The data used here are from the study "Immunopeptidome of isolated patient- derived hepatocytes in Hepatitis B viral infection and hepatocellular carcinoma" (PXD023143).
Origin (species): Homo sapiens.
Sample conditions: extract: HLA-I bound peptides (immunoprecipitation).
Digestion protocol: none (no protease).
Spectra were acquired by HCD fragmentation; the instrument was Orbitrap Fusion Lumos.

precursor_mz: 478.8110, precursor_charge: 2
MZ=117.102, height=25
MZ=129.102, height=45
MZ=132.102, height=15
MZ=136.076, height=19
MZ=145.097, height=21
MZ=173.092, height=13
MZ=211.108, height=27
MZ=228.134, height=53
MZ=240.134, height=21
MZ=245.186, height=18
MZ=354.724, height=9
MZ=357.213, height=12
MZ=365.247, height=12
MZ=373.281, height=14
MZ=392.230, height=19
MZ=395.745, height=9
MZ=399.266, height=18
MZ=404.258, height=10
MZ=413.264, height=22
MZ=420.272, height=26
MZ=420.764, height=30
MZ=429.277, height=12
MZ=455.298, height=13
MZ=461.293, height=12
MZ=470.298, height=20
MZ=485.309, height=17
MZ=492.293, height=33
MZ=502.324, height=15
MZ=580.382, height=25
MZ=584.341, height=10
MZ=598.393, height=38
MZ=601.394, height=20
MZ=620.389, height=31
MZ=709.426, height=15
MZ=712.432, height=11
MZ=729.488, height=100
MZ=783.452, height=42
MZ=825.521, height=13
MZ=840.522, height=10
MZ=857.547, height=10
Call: VQKVEKLI
Certainty: almost certain
Formula: C44H81N11O12
Calculated mass: 955.6066 Da
Intensity explained: 55%
Cleavages seen: 7 of 7
Protein's organism: Homo sapiens
Fragment assignments: y1 132.102; y2 245.186; y3 373.281; y4 502.324; y5 601.394; y6 729.488; y6++ 365.247; y7 857.547; y7++ 429.277; b2 228.134; b4 455.298; b5 584.341; b6 712.432; b7 825.521; b7++ 413.264; y7-NH3 840.522; y7-H2O++ 420.272; y7-NH3++ 420.764; b2-NH3 211.108; b7-H2O++ 404.258; precursor-NH3++ 470.298; internal-KVE 357.213; internal-KVEK 485.309